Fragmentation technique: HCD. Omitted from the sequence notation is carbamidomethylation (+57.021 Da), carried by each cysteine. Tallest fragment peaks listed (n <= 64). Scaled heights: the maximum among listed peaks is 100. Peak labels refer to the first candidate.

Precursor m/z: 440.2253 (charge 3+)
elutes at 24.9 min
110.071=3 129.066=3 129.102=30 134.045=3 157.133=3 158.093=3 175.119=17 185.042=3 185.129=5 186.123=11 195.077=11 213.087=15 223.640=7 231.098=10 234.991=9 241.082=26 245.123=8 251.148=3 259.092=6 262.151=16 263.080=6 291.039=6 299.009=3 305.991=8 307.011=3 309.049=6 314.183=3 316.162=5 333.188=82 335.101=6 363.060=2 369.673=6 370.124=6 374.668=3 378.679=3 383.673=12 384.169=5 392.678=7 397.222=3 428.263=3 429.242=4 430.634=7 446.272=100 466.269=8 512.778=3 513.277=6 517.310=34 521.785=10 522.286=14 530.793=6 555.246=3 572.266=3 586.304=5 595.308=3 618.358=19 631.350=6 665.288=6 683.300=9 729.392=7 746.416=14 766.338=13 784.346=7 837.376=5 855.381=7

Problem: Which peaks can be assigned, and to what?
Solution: 157.13: AL-CO internal | 158.09: y1-NH3+ | 175.12: y1+ | 185.13: AL internal | 186.12: GK internal | 223.64: y4++ | 231.10: a2+ | 241.08: b2-H2O+ | 245.12: y2-NH3+ | 259.09: b2+ | 262.15: y2+ | 314.18: GKQ internal | 316.16: y3-NH3+ | 333.19: y3+ | 370.12: b3-H2O+ | 392.68: b7-H2O++ | 428.26: y4-H2O+ | 429.24: y4-NH3+ | 446.27: y4+ | 466.27: y9++ | 517.31: y5+ | 521.79: y10-H2O++ | 530.79: y10++ | 555.25: b5-H2O+ | 586.30: y11-H2O++ | 595.31: y11++ | 618.36: y6+ | 683.30: b6-H2O+ | 729.39: y7-NH3+ | 746.42: y7+ | 784.35: b7-H2O+ | 855.38: b8-H2O+

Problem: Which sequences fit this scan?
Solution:
1) EEEGKQTALASR	99%